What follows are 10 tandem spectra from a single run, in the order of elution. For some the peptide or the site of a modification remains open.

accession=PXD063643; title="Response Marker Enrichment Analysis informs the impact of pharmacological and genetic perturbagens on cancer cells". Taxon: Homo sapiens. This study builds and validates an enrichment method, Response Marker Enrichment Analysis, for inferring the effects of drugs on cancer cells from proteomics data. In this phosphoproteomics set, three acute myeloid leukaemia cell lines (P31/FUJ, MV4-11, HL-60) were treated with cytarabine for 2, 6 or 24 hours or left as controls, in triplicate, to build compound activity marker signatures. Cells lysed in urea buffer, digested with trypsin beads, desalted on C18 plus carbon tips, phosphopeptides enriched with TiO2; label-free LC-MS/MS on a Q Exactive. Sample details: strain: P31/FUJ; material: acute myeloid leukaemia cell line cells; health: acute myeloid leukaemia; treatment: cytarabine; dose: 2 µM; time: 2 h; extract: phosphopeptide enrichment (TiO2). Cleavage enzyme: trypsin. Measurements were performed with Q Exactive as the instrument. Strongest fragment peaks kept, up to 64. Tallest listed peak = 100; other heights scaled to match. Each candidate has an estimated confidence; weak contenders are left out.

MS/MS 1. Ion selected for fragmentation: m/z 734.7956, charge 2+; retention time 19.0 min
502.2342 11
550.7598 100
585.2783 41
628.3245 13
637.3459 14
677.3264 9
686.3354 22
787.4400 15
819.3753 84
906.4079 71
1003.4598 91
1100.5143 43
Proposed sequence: SNS(+79.97)PPSPSSMNQR 80%; alternatively S(+79.97)NSPPSPSSMNQR 10%
The peaks do not settle the modification site.
Ions assigned (top candidate):
- y7, 819.38
- y8 +S, 906.41
- y9 +P, 1003.46
- y9^2, 502.23
- y10 +P, 1100.51
- y10^2, 550.76

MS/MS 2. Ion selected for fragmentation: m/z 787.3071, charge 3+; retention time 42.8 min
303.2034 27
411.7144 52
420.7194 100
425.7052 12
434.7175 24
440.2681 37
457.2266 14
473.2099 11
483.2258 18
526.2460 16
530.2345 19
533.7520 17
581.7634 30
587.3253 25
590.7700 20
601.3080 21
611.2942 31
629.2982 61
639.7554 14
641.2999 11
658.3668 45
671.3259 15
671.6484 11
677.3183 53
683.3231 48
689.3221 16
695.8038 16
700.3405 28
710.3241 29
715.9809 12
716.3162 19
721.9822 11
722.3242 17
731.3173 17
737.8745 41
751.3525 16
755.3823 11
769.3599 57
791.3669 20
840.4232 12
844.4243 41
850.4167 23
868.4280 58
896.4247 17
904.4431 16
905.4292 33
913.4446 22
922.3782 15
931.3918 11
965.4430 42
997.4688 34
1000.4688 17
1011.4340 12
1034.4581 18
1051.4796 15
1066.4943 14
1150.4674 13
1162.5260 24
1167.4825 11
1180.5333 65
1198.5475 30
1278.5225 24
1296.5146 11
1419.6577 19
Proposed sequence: HTFSGVAS(+79.97)VES(+79.97)SS(+79.97)GEAFHVGK 70%; alternatively HTFSGVAS(+79.97)VESS(+79.97)S(+79.97)GEAFHVGK 25%
The peaks do not settle the modification site.
Ions assigned (top candidate):
- y3 +VGK, 303.20
- y4 +H, 440.27
- y5 +F, 587.33
- y6 +A, 658.37
- y8 +GE, 844.42
- y9 +S(+79.97), 1011.43
- b4, 473.21
- b5 +G, 530.23
- b6 +V, 629.30
- b7 +A, 700.34
- y9-H3PO4, 913.44
- y9-H3PO4^2, 457.23
- y10-H3PO4, 1000.47
- y11-H3PO4, 1167.48
- y12-H3PO4, 1296.51
- b6-H2O, 611.29
- b8-H3PO4, 769.36
- b9-H3PO4, 868.43
- b9-H3PO4^2, 434.72
- b10-H3PO4, 997.47
- a6, 601.31

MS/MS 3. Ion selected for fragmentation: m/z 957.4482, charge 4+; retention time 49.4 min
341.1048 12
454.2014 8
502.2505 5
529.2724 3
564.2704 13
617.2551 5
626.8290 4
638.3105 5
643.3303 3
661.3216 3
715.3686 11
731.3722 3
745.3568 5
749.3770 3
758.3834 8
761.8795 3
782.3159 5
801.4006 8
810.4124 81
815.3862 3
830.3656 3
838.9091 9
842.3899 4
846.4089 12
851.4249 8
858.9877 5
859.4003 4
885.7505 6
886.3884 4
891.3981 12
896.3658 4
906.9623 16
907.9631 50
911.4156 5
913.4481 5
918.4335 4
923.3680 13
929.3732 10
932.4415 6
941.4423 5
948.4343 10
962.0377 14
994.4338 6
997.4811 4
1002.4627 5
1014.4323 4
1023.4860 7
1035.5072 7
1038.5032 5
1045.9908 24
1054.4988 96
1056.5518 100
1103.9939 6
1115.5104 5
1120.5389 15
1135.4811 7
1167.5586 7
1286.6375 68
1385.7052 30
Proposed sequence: NISAGSLGS(+79.97)LLGHHHGQGAESDPHVTEPLMGGVPETR at M+2 30%; alternatively NIS(+79.97)AGSLGSLLGHHHGQGAESDPHVTEPLMGGVPETR at M+2 20%; alternatively NISAGS(+79.97)LGSLLGHHHGQGAESDPHVTEPLMGGVPETR at M+2 20%; alternatively NISAGSLGSLLGHHHGQGAES(+79.97)DPHVTEPLMGGVPETR at M+2 15%
The peaks do not settle the modification site.
Ions assigned (top candidate):
- y7, 715.37
- y8 +M, 846.41
- y10 +PL, 1056.55
- y12 +TE, 1286.64
- y13 +V, 1385.71
- y14^2 +H, 761.88
- y15^2 +P, 810.41
- y26^3, 911.42
- b7, 643.33
- b20^2, 1002.46
- b21^2 +S, 1045.99
- y15-H2O^2, 801.40
- y16-NH3^2, 859.40
- b22-H3PO4^2, 1054.50
- precursor-H3PO4^4, 932.44

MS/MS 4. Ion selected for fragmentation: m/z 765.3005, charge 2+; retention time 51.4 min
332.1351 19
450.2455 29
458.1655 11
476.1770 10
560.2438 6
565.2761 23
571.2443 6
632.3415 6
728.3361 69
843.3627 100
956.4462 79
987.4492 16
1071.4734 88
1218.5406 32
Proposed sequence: GS(+79.97)SFDLDYDFQR 55%; alternatively GSS(+79.97)FDLDYDFQR 40%
The peaks do not settle the modification site.
Ions assigned (top candidate):
- y3 +FQR, 450.25
- y4 +D, 565.28
- y5 +Y, 728.34
- y6 +D, 843.36
- y7 +L, 956.45
- y8 +D, 1071.47
- y9 +F, 1218.54
- b5-H3PO4, 476.18

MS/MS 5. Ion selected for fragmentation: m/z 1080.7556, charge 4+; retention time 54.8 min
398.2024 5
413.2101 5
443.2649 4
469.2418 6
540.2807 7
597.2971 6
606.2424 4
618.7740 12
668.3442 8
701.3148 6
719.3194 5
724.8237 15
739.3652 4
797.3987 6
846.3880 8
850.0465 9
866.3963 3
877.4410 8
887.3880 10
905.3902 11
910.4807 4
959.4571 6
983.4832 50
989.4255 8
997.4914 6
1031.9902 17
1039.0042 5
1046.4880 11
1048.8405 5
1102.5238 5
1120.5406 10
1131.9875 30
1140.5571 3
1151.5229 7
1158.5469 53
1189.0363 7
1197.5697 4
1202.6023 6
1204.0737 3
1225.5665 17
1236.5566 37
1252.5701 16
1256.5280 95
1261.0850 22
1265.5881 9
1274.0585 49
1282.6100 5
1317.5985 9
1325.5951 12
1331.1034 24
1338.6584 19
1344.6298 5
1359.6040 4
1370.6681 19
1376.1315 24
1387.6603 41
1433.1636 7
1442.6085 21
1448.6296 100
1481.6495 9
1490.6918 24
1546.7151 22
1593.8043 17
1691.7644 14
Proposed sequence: IETSIGQSTVIIDLTEDS(+79.97)NEQPDSLVDHNKLNSEASPSR at M+1 40%; alternatively IETSIGQ(+0.98)STVIIDLTEDS(+79.97)NEQPDSLVDHNKLNSEASPSR 10%; alternatively IETSIGQSTVIIDLTEDSNEQPDSLVDHNKLNSEAS(+79.97)PSR at M+1 5%
Ions assigned (top candidate):
- y11, 1202.60
- y16^2, 877.44
- y18^2 +PD, 983.48
- y22^2, 1252.57
- y26^2, 1481.65
- y32^3, 1197.57
- b30^3, 1120.54
- y19-NH3^2, 1039.00
- y23-H3PO4^2, 1261.09
- y24-H3PO4^2, 1325.60
- y25-H3PO4^2, 1376.13
- y28-H3PO4^2, 1546.72
- b4-H2O, 413.21

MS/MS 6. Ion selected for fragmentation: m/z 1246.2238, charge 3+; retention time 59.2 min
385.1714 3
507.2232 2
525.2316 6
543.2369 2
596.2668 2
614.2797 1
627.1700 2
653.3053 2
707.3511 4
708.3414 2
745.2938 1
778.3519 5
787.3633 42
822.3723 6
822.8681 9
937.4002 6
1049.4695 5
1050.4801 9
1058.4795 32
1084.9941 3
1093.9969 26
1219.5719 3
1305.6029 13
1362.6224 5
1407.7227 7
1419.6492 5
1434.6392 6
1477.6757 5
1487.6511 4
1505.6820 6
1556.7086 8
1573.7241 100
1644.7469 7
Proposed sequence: none found

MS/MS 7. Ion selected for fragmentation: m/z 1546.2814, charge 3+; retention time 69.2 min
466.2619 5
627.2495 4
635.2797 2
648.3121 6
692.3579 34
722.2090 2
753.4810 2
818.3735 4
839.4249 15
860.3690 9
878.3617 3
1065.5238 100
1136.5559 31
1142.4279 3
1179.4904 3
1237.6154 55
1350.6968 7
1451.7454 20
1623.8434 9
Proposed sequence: DDPPTHSQPDS(+79.97)DDEAEEIQWS(+79.97)DDENTATLTAPEFPEFATK at M+1 45%; alternatively DDPPTHSQPDS(+79.97)DDEAEEIQWS(+79.97)DDEN(+0.98)TATLTAPEFPEFATK 15%; alternatively DDPPTHSQPDS(+79.97)DDEAEEIQWSDDENT(+79.97)ATLTAPEFPEFATK at M+1 5%; alternatively DDPPTHSQPDS(+79.97)DDEAEEIQ(+0.98)WS(+79.97)DDENTATLTAPEFPEFATK 5%
Ions assigned (top candidate):
- y4, 466.26
- y6 +PE, 692.36
- y7 +F, 839.42
- y9 +PE, 1065.52
- y10 +A, 1136.56
- y11 +T, 1237.62
- y12 +L, 1350.70
- y13 +T, 1451.75
- y15 +TA, 1623.84
- b8, 878.36
- b8-H2O, 860.37
- int PPTHSQ, 648.31

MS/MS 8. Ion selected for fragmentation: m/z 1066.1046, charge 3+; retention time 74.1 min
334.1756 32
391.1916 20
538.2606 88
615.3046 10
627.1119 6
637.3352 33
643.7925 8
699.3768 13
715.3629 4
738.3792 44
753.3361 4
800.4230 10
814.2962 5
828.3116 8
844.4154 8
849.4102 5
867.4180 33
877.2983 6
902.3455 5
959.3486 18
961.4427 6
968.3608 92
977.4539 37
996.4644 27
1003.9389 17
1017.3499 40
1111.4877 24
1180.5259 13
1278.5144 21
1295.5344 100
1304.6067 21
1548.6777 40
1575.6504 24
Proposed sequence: YGLLANTEDPTEM(+15.99)AS(+79.97)LDS(+79.97)DEETVFESR at M+1 75%; alternatively YGLLANTEDPT(+79.97)EM(+15.99)ASLDS(+79.97)DEETVFESR at M+1 10%
The peaks do not settle the modification site.
Ions assigned (top candidate):
- y3 +ESR, 391.19
- y4 +F, 538.26
- y5 +V, 637.34
- y6 +T, 738.38
- y7 +E, 867.42
- y8 +E, 996.46
- y9 +D, 1111.49
- b3 +YGL, 334.18
- b9, 977.45
- b12 +PTE, 1304.61
- y7-H2O, 849.41
- y10-H3PO4, 1180.53
- y11-H3PO4, 1295.53
- b6-NH3, 615.30
- b8-H2O, 844.42

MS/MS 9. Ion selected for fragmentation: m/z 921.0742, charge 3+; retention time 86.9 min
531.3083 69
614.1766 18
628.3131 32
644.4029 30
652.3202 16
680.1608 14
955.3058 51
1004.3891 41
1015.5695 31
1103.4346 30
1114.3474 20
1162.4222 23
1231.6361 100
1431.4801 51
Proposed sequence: PS(+79.97)FSDPEDFVDDVSEEELLGDVLK 50%; alternatively PSFS(+79.97)DPEDFVDDVSEEELLGDVLK 35%
The peaks do not settle the modification site.
Ions assigned (top candidate):
- y5, 531.31
- y6 +L, 644.40
- y9 +EEL, 1015.57
- y11 +SE, 1231.64
- b5, 614.18
- b8 +PED, 955.31
- b12, 1431.48
- b9-H3PO4, 1004.39

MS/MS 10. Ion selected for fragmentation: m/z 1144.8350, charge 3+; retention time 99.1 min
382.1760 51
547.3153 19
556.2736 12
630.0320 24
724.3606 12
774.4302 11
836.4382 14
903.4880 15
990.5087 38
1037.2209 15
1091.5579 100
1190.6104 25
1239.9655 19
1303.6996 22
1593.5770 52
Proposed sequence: YAFMPLIDDS(+79.97)DDEIEEFMVTSENLTEGIK at M+1 90%
Ions assigned:
- y5, 547.32
- y7 +NL, 774.43
- y8 +E, 903.49
- y9 +S, 990.51
- y10 +T, 1091.56
- y11 +V, 1190.61
- b3 +YAF, 382.18
- b7, 836.44